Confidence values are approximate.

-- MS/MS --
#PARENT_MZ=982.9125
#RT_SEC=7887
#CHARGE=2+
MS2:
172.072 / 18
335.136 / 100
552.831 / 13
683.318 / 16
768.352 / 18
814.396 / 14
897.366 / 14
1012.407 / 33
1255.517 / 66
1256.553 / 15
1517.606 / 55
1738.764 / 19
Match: NGYIDFGWDEFDEETK
Match probability: 0.90
Precursor mass error: -0.4 ppm
Backbone bonds with an ion: 7 of 15
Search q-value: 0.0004
Neutral mass: 1963.810 Da
Order not shown by the fragments: N1-G2, D5-F6, G7-W8, F11-K16
Assignments:
  768.352 y6
  897.366 y7
  1012.407 y8
  1255.517 y10
  1517.606 y12
  172.072 b2
  335.136 b3

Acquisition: The digesting enzyme was trypsin. Spectrometer: Q Exactive.